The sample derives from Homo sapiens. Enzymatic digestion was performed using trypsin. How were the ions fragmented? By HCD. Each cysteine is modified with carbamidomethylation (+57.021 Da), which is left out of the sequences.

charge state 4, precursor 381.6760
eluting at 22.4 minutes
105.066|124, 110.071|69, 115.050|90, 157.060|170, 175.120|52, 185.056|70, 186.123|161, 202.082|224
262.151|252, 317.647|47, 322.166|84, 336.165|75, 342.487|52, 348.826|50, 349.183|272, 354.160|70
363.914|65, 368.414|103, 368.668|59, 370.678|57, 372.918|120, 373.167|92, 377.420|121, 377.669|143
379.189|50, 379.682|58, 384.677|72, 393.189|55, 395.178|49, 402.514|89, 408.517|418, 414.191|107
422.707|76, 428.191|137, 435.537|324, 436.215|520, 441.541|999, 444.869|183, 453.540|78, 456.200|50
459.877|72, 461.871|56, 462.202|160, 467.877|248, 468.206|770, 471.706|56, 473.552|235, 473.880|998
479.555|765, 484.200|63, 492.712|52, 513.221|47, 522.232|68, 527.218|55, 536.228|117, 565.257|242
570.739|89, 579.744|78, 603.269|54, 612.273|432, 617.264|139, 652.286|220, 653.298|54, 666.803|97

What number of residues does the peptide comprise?
Peptide length = 13 residues.

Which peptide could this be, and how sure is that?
{"SNVYRDHSESSSR": "99%"}

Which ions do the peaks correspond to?
441.541: y11³⁺, 479.555: y12³⁺, 436.215: y4, 612.273: y10²⁺, 408.517: y10³⁺, 349.183: y3, 262.151: y2, 565.257: y5, 202.082: b2, 652.286: y6, 377.669: prec-NH3⁴⁺ isotope, 428.191: b7-NH3²⁺, 377.420: prec-NH3⁴⁺, 536.228: b9-NH3²⁺, 579.744: b10-NH3²⁺, 354.160: y9³⁺, 185.056: b2-NH3, 110.071: H immonium, 522.232: y9-NH3²⁺, 471.706: b8-NH3²⁺, 653.298: y11-NH3²⁺, 603.269: y10-H2O²⁺, 175.120: y1, 395.178: y7²⁺, 317.647: y6-H2O²⁺